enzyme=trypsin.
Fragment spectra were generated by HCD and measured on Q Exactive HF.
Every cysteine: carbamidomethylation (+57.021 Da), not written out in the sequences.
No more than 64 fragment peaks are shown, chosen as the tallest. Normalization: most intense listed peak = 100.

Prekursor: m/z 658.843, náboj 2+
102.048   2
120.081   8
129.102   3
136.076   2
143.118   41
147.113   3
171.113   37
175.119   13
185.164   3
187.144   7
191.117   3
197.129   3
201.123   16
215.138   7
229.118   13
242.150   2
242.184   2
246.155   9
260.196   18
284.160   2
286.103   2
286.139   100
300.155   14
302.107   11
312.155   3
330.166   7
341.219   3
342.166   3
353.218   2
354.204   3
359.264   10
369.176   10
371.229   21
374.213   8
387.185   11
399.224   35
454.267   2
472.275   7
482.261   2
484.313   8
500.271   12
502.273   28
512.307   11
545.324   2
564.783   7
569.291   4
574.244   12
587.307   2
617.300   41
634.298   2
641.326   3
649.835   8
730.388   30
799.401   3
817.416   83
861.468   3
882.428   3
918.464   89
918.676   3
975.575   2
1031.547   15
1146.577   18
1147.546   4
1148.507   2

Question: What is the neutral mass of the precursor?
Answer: Multiplying (m/z − 1.00728) by 2 gives a neutral mass of 1315.671 Da.

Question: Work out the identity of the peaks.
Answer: {"175.119": "y1", "246.155": "y2", "374.213": "y3", "502.273": "y4", "617.300": "y5", "730.388": "y6", "817.416": "y7", "918.464": "y8", "1031.547": "y9", "1146.577": "y10", "171.113": "b2", "286.139": "b3", "399.224": "b4", "500.271": "b5", "587.307": "b6", "799.401": "y7-H2O", "564.783": "y10-H2O(2+)", "482.261": "b5-H2O", "569.291": "b6-H2O", "143.118": "a2", "371.229": "a4", "472.275": "a5", "649.835": "prec-H2O(2+)", "187.144": "LT-CO internal", "197.129": "LT-H2O internal", "201.123": "SL internal", "215.138": "LT internal", "229.118": "LD internal", "312.155": "DLT-H2O internal", "330.166": "DLT internal"}

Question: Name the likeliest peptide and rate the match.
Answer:
* GLDLTSLDQQAR | near certain, 99%

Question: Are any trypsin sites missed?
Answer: No missed sites.

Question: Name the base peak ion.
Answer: The ion b3 accounts for m/z 286.139: the first 3 residues (GLD), charge 1+.

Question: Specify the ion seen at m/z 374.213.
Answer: m/z 374.213 is labelled y3, which refers to the last 3 residues (QAR), charge 1+.

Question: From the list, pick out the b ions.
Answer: b2, b3, b4, b5 and b6.